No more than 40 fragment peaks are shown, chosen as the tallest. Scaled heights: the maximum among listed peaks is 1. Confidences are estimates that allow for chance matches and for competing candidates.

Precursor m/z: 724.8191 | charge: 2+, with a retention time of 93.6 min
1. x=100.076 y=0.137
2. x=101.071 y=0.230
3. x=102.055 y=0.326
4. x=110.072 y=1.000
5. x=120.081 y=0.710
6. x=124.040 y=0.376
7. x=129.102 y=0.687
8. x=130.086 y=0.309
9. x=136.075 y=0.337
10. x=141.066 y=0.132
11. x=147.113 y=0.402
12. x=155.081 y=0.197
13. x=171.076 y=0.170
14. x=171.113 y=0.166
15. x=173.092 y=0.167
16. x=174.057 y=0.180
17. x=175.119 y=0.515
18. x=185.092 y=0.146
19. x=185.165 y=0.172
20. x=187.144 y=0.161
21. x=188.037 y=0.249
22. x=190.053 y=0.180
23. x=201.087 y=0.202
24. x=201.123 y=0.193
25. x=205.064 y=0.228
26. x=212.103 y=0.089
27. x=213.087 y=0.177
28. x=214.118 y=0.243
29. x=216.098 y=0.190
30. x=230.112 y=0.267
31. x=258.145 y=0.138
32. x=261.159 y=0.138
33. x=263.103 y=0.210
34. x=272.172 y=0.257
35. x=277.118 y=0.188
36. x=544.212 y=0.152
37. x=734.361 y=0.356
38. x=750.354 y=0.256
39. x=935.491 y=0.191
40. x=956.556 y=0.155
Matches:
1. GM[+15.9949]TSVDDFFQGTK (confidence 60%)
Observed mass: 1447.624 Da
Annotation: 120.081 Imm-F; 129.102 y1-H2O; 147.113 y1; 130.086 y1-NH3; 101.071 Imm-Q; 205.064 b2; 141.066 b2-CH4SO

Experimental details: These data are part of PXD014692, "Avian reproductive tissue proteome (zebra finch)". Material from Taeniopygia guttata was analysed. Sample details: run type: fraction series; extract: RIPA buffer protein extract, SDS-PAGE in-gel tryptic digest. Proteins were proteolysed with trypsin. Fragment spectra were generated by HCD and measured on Q Exactive.